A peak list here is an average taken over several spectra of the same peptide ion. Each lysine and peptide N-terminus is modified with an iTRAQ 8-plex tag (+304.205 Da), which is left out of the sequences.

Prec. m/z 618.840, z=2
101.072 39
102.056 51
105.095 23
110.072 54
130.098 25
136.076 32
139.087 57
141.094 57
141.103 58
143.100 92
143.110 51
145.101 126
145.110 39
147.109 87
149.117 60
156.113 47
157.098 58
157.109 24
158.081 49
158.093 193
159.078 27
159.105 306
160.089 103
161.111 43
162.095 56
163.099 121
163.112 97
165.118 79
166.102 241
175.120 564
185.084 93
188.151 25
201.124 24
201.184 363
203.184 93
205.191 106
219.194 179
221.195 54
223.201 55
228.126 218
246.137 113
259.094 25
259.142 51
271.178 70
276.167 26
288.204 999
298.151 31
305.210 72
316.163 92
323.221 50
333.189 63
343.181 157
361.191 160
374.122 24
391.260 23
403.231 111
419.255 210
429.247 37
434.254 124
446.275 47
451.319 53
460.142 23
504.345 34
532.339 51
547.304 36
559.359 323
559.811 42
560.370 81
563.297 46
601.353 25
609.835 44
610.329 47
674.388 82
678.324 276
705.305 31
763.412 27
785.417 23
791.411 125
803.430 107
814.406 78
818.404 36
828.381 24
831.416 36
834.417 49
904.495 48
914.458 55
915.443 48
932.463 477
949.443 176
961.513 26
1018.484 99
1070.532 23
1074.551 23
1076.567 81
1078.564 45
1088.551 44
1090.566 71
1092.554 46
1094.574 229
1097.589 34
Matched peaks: 175.12 y1, 276.17 y2, 333.19 y3, 446.28 y4, 559.36 y5, 674.39 y6, 803.43 y7, 434.25 b1, 563.30 b2, 678.32 b3, 791.41 b4, 904.50 b5, 961.51 b6, 157.11 y1-H2O, 158.09 y1-NH3, 259.14 y2-NH3, 316.16 y3-NH3, 429.25 y4-NH3, 271.18 y5-H2O++, 785.42 y7-H2O, 763.41 a4, 609.84 parent-H2O++, 610.33 parent-NH3++, 102.06 immonium E, 305.21 intact tag, 560.37 y5 isotope
ID: EEDLLGTR
Estimated probability: 99%
Modified residues: only the fixed ones
Elemental formula: C45[13C]7H89N14[15N]O19
Calculated monoisotopic mass: 1235.6664 Da
Matched intensity: 27%
Backbone bonds with an ion: 7 of 7
Source protein: Aspartate ammonia-lyase (aspA, P0AC38)
Protein positions: 8-15
Order not fixed by the main ion series: none

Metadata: The specimen is from Escherichia coli. Fragmentation method: HCD.